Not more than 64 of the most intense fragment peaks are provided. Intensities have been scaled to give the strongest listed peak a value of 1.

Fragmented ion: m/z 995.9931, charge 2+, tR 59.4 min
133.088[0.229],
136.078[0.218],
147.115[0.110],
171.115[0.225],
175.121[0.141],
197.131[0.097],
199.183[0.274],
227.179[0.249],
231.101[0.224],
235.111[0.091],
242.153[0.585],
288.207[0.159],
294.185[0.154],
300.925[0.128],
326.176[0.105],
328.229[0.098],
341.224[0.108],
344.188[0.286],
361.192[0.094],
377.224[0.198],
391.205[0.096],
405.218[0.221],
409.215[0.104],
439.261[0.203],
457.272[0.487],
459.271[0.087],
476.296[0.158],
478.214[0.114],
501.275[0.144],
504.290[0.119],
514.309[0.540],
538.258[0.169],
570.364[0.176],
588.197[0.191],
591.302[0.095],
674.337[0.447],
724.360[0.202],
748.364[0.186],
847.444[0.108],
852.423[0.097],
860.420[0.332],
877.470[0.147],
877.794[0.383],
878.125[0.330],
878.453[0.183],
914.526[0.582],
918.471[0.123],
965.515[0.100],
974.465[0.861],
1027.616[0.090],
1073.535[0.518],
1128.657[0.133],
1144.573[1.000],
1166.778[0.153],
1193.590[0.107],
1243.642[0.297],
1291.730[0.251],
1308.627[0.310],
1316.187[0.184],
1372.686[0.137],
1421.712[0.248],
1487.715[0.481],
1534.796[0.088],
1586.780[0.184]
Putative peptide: GLAYVDEVAVNWC[+57.0215]PELR
Reliability: very likely
Molecular formula: C89H135N23O27S | Error: +4.9 ppm | Share of listed intensity explained: 48% | Backbone bonds with an ion: 14 of 16 | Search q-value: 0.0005 | Source protein: Leucine--tRNA ligase (leuS, A0A2X0SDT2) | Neutral mass: 1989.972 Da
Peaks accounted for:
- 1144.573: y(9)
- 974.465: y(7)
- 242.153: b(3)
- 514.309: y(4)
- 1073.535: y(8)
- 1487.715: y(12)
- 674.337: y(5)
- 860.420: y(6)
- 1243.642: y(10)
- 171.115: b(2)
- 405.218: b(4)
- 136.078: imm Y
- 377.224: a(4)
- 748.364: b(7)
- 1586.780: y(13)
- 288.207: y(2)
- 476.296: a(5)
- 175.121: y(1)
- 1372.686: y(11)
- 918.471: b(9)
- 504.290: b(5)
- 235.111: AY internal

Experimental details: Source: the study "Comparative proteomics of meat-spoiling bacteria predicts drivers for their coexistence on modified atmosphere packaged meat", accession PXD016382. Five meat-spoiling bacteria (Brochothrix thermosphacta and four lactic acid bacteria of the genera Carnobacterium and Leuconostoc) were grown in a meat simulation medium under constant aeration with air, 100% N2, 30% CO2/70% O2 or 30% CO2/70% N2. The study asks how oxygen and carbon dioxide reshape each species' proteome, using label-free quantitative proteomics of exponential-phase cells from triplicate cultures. Conditions of this sample: material: bacterial cells; medium: meat simulation medium; time: exponential growth phase. Digestion enzyme: trypsin. Spectra were recorded on Q Exactive HF-X using HCD fragmentation.